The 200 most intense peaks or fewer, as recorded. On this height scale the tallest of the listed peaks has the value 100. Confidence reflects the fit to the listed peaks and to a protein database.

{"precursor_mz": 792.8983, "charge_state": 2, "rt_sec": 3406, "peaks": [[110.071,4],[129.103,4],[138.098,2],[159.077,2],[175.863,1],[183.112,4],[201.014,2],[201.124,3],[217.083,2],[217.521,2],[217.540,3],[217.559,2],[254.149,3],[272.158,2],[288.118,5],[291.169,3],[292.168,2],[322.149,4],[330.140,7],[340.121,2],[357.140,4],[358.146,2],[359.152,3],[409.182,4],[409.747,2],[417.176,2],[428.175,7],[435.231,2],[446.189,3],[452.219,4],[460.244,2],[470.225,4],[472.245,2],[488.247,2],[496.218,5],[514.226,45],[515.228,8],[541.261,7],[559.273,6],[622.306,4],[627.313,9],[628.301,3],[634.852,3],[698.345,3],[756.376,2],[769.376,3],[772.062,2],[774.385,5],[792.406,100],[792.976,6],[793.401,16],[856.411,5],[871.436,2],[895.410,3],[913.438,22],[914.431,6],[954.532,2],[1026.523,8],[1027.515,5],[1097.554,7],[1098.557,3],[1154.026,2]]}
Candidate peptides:
* LSASEALGSAALPSHSS (prob. 99%)
Mods: none; Molecular formula: C66H109N19O26; Monoisotopic mass: 1583.7791 Da; Precursor error: +1.8 ppm; Intensity explained: 46%; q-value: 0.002; From protein: Alpha-ketoglutarate dehydrogenase component 4 (Kgd4, Q9CQX8); Protein's organism: Mus musculus; Cleavage: one end was not made by the enzyme; Stretches of unproven order: L1-S2, S4-E5, H15-S17
Labelled peaks:
- y5, 514.226
- y10, 913.438
- y6, 627.313
- y11, 1026.523
- y5 M+1, 515.228
- b6-H2O, 541.261
- y3, 330.140
- y12, 1097.554
- b6, 559.273
- y9, 856.411
- y5-H2O, 496.218
- int. ASE, 288.118
- b2-H2O, 183.112
- int. PSH, 322.149
- int. PSHS, 409.182
- imm H, 110.071
- b5-H2O, 470.225
- y7, 698.345
- b2, 201.124
- b3-H2O, 254.149
- y12 M+1, 1098.557
- y8, 769.376
- y10-H2O, 895.410
- int. SA, 159.077
- y4, 417.176
- int. SE, 217.083
- b3, 272.158

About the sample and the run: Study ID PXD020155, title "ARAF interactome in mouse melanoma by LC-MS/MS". The sample originates from Mus musculus. NP40 lysis; anti-ARAF immunoprecipitation with protein-A magnetic beads; on-bead trypsin/LysC digestion; C18 StageTip desalting; nanoLC on a 50 cm C18 column; Q Exactive HF-X, data-dependent top-20 HCD, label-free. The sample: strain: NRAS-mutated mouse melanoma cells; material: cultured melanoma cells; medium: HAM F-12 with 10% fetal bovine serum; extract: anti-ARAF immunoprecipitation, on-bead tryptic digest. Enzyme used for proteolysis: trypsin. Measured on Q Exactive HF-X (HCD).